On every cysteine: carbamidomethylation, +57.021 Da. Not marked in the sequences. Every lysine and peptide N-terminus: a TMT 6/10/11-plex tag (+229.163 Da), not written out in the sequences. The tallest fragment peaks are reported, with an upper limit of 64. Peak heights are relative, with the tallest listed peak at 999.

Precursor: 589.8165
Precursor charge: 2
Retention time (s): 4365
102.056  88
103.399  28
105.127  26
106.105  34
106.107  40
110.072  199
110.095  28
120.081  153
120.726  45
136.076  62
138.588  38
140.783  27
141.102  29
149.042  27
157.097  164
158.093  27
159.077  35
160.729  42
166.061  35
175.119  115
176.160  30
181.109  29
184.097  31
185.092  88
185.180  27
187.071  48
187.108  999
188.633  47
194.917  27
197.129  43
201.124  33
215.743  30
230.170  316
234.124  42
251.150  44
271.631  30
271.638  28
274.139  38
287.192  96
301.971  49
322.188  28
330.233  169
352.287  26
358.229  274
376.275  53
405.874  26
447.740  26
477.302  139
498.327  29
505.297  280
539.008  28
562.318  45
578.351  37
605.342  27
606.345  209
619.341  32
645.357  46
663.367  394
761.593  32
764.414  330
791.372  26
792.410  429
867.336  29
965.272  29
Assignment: GAFTGEISPA
ID confidence: 99%
PTMs: only the fixed ones
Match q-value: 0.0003
Protein match: Triosephosphate isomerase (Tpi, P29613)
Species: Drosophila melanogaster
Peak identities: 102.056 immonium E, 120.081 immonium F, 157.097 int SP-CO, 159.077 int TG, 185.092 int SP, 187.071 int GE, 187.108 y2, 201.124 int IS, 230.170 intact tag, 274.139 y3, 287.192 b1, 330.233 a2, 358.229 b2, 477.302 a3, 505.297 b3, 578.351 a4, 606.345 b4, 645.357 b5-H2O, 663.367 b5, 764.414 a6, 792.410 b6

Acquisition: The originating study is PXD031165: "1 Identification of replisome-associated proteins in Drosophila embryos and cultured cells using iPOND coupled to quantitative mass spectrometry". This one is from Drosophila melanogaster. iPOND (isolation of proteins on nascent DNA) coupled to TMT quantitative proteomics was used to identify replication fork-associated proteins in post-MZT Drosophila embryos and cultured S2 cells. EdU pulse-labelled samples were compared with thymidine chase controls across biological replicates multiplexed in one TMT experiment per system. Conditions of this sample: material: whole embryos; time: 3-5 h after egg laying (post-MZT); extract: iPOND streptavidin pull-down of EdU-labelled nascent chromatin; multiplexed conditions: EdU pulse and thymidine chase replicates. Digestion protease: trypsin. Peptide fragmentation: HCD.